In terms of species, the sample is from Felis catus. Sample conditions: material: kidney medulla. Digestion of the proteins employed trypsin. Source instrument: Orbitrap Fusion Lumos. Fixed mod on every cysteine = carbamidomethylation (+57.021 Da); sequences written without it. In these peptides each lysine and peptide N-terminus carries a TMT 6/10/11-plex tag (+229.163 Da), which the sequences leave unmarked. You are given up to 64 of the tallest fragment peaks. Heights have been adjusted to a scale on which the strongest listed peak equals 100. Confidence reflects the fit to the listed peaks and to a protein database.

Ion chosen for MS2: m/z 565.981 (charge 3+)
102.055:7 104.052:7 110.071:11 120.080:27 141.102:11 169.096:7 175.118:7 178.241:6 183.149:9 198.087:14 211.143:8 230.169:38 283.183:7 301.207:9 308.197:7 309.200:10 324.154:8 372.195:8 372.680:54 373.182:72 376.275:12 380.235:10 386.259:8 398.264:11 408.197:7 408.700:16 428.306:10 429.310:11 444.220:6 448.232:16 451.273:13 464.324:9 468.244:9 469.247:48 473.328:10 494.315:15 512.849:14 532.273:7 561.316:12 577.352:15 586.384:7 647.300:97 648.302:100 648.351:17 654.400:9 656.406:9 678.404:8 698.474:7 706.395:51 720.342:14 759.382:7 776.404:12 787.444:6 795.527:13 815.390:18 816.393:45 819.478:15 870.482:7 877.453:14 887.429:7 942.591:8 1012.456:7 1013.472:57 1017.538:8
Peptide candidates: {"ISFELTQSICLR": "near certain, 99%"}
Modified residues: only the fixed ones
Elemental formula: C72[13C]4H127N18[15N]O22S
Calculated monoisotopic mass: 1694.9228 Da
Share of listed intensity explained: 22%
Cleavages seen: 8 of 11
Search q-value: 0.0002
Measured neutral mass: 1694.921 Da
Identified fragments:
mz,ion
175.12,y1
448.23,y3
561.32,y4
648.35,y5
776.40,y6
877.45,y7
577.35,b3
706.40,b4
819.48,b5
759.38,y6-NH3
678.40,a4
102.06,Imm-E
120.08,Imm-F
230.17,tag ion